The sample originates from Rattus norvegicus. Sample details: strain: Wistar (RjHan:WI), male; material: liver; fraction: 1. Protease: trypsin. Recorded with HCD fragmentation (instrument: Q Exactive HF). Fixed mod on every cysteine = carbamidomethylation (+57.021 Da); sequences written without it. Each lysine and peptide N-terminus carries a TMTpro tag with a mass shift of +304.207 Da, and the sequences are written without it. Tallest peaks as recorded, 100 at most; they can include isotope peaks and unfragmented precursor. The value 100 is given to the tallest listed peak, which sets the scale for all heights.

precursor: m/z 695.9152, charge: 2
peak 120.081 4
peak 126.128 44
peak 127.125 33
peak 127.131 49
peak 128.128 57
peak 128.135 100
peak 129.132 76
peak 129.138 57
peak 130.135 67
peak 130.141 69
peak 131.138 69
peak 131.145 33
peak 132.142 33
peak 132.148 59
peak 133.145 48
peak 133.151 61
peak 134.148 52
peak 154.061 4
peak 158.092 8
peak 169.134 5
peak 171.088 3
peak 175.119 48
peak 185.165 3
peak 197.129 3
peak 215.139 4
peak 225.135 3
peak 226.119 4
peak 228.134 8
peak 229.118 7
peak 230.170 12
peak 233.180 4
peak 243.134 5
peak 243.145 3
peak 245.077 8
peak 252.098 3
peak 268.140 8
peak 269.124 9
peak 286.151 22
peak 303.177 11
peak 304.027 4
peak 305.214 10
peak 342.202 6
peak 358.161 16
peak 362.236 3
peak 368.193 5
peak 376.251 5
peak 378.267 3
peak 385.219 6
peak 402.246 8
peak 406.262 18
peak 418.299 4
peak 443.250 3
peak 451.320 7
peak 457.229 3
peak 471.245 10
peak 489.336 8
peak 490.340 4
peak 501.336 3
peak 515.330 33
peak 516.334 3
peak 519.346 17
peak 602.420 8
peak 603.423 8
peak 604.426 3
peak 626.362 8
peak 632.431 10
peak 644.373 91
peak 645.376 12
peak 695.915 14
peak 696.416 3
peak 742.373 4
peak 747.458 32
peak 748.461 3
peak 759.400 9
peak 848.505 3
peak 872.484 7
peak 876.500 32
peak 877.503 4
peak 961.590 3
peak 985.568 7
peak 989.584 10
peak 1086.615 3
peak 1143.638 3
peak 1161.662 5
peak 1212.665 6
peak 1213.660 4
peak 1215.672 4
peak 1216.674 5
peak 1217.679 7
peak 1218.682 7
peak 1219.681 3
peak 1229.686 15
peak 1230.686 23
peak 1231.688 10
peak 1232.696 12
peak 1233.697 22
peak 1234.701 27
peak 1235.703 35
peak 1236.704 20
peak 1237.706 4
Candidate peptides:
  TILDELVQR (confidence 99%)
Molecular formula: C55[13C]7H108N14[15N]2O19; Matched intensity: 80%; Bonds covered: 8 of 8; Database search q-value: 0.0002; Order taken from the database: none
Peaks accounted for: [(175.119, "y1"), (303.177, "y2"), (402.246, "y3"), (515.330, "y4"), (644.373, "y5"), (759.400, "y6"), (872.484, "y7"), (985.568, "y8"), (406.262, "b1"), (519.346, "b2"), (632.431, "b3"), (747.458, "b4"), (876.500, "b5"), (989.584, "b6"), (158.092, "y1-17"), (286.151, "y2-17"), (385.219, "y3-17"), (626.362, "y5-18"), (742.373, "y6-17"), (501.336, "b2-18"), (378.267, "a1"), (848.505, "a5"), (961.590, "a6"), (695.915, "p^2"), (215.139, "internal-EL-28"), (228.134, "internal-VQ"), (229.118, "internal-LD"), (243.134, "internal-EL"), (245.077, "internal-DE"), (342.202, "internal-ILD"), (358.161, "internal-LDE"), (457.229, "internal-DELV"), (471.245, "internal-ILDE"), (305.214, "whole tag"), (126.128, "reporter ion"), (127.125, "reporter ion"), (127.131, "reporter ion"), (128.128, "reporter ion"), (128.135, "reporter ion"), (129.132, "reporter ion"), (129.138, "reporter ion"), (130.135, "reporter ion"), (130.141, "reporter ion"), (131.138, "reporter ion"), (131.145, "reporter ion"), (132.142, "reporter ion"), (132.148, "reporter ion"), (133.145, "reporter ion"), (133.151, "reporter ion"), (134.148, "reporter ion"), (516.334, "y4 13C"), (645.376, "y5 13C"), (696.416, "p^2 13C"), (748.461, "b4 13C"), (877.503, "b5 13C")]